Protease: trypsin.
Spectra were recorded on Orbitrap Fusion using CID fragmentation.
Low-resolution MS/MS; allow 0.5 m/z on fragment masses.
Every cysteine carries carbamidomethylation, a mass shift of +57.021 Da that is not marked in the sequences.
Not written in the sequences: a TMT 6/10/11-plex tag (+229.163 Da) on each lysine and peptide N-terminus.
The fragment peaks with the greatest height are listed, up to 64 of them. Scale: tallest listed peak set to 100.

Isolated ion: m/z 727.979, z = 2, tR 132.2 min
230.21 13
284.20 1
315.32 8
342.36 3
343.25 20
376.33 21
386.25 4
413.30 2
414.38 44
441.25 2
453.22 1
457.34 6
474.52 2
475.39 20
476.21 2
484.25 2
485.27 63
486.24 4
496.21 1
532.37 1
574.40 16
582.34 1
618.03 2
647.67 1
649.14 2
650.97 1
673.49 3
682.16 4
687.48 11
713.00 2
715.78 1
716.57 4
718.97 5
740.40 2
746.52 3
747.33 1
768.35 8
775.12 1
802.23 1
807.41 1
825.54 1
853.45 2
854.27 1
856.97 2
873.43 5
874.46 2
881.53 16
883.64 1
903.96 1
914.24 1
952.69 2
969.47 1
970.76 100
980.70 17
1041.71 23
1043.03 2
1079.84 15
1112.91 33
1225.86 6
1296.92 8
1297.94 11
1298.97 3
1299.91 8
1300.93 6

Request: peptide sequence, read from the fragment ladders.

The neutral mass calculated from the precursor m/z 727.979 and charge 2+ is 1453.943 Da.

In the y series, reading runs from the C-terminus and begins at water plus a proton (19.018):
y1 376.33: +357.31 = K(+229.16)
y2 475.39: +99.06 = V
y3 574.40: +99.01 = V
y4 687.48: +113.08 = L/I
y5 873.43: +185.95 = W
y6 970.76: +97.33 = P
y7 1041.71: +70.95 = A
y8 1112.91: +71.20 = A
Last y ion to MH+: 342.04 = L/I with the terminal +229.16

The b ladder begins at 1.007 (a proton) and is read from the N-terminus:
b1 343.25: +342.24 = L/I with the terminal +229.16
b2 414.38: +71.13 = A
b3 485.27: +70.89 = A
b5 768.35: +283.08 = a gap that fits P + W (order open)
b6 881.53: +113.18 = L/I
b7 980.70: +99.17 = V
b8 1079.84: +99.14 = V
From the last b ion up to MH+ less water: 357.10 = K(+229.16)

The matched peptide is IAAPWLVVK, calculated mass 1453.943 Da. The steps do not tell L from I, so the letters chosen there are not shown by the ladders.

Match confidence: almost certain, 99%
Ions assigned:
376.33 y(1)
475.39 y(2)
574.40 y(3)
687.48 y(4)
873.43 y(5)
970.76 y(6)
1041.71 y(7)
1112.91 y(8)
343.25 b(1)
414.38 b(2)
485.27 b(3)
768.35 b(5)
881.53 b(6)
980.70 b(7)
1079.84 b(8)
315.32 a(1)
386.25 a(2)
853.45 a(6)
718.97 precursor-H2O(2+)
476.21 y(2) isotope
486.24 b(3) isotope
874.46 y(5) isotope